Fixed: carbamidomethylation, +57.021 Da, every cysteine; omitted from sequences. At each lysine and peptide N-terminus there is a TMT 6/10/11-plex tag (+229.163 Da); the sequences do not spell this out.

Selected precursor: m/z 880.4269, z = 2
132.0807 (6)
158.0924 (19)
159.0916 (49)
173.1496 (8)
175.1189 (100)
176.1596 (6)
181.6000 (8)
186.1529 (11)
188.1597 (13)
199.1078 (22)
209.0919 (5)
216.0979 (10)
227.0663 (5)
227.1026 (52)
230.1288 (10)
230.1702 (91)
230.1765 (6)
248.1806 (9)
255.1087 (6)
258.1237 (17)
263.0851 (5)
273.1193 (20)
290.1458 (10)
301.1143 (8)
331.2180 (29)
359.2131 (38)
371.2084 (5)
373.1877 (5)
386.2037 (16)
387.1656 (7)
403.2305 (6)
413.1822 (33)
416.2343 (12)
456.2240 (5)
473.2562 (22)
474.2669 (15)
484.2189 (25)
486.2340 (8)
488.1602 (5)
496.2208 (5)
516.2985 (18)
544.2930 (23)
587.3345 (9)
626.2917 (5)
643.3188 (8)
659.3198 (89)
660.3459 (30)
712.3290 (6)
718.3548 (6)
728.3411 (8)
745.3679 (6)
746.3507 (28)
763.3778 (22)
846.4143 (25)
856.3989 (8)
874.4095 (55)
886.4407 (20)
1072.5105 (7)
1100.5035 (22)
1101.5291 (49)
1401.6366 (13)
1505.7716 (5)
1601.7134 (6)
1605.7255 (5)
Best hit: EGGADSQPEWALDR
Certainty: 99%
Lower-ranked matches: none close
Molecular formula: C72[13C]4H115N20[15N]O27
Calculated mass: 1758.8376 Da
Matched intensity: 87%
Protein: Transmembrane prolyl 4-hydroxylase (P4htm, A6I372)
Position in protein: 481-494
Organism: Rattus norvegicus
Ion assignments:
158.0924  y1-NH3
159.0916  immonium W
175.1189  y1
199.1078  int PE-CO
209.0919  int PE-H2O
216.0979  int SQ
227.1026  int PE
230.1288  int WA-CO
230.1702  tag ion
258.1237  int WA
273.1193  y2-NH3
290.1458  y2
301.1143  int GGAD
331.2180  a1
359.2131  b1
371.2084  int WAL
386.2037  y3-NH3
387.1656  int EWA
403.2305  y3
413.1822  int PEW
416.2343  b2
473.2562  b3
474.2669  y4
484.2189  int PEWA
486.2340  int WALD
516.2985  a4
544.2930  b4
643.3188  y5-NH3
659.3198  b5
660.3459  y5
712.3290  int PEWALD
718.3548  a6
728.3411  b6-H2O
746.3507  b6
846.4143  a7
856.3989  b7-H2O
874.4095  b7
886.4407  y7
1072.5105  a9
1100.5035  b9
1101.5291  y9
1401.6366  y13

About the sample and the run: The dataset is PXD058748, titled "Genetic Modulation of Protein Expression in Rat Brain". The sample was taken from Rattus norvegicus. Proteins were cut into peptides with trypsin. MS2 spectra: HCD, acquired on Orbitrap Fusion.